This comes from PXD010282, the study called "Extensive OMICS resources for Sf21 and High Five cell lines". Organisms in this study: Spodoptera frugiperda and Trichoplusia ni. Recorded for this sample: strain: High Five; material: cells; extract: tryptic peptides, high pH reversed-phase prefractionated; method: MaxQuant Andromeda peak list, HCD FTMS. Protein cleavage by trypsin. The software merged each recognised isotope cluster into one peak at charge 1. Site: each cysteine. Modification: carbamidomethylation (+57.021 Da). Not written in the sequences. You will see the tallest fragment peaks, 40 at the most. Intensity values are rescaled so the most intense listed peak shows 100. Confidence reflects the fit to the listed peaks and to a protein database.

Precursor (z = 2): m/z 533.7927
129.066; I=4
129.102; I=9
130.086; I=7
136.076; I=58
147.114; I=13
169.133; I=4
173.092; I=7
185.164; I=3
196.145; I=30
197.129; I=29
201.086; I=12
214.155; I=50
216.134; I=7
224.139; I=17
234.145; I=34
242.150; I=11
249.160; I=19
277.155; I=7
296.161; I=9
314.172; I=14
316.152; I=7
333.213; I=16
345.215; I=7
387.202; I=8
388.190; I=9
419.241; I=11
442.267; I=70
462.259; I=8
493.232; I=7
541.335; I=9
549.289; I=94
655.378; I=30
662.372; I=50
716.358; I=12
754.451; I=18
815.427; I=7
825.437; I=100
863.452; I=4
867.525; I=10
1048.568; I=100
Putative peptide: QIYISEVSK
Estimated probability: 99%
Elemental formula: C48H79N11O16
Calculated mass: 1065.5706 Da
Precursor mass error: +0.2 ppm
Bonds covered: 7 of 8
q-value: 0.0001
Source protein: DNA polymerase (LOC113504395, A0A7E5WQL6)
Protein's organism: Trichoplusia ni
Order not shown by the fragments: Q1-I2
Ion assignments:
* 129.102 = y1-H2O
* 130.086 = y1-NH3
* 136.076 = Imm-Y
* 147.114 = y1
* 214.155 = a2
* 216.134 = y2-H2O
* 224.139 = b2-H2O
* 234.145 = y2
* 242.150 = b2
* 249.160 = int. IY-CO
* 277.155 = int. IY
* 316.152 = int. SEV
* 333.213 = y3
* 387.202 = b3-H2O
* 388.190 = b3-NH3
* 462.259 = y4
* 493.232 = int. YISE
* 549.289 = y5
* 662.372 = y6
* 716.358 = b6-H2O
* 815.427 = b7-H2O
* 825.437 = y7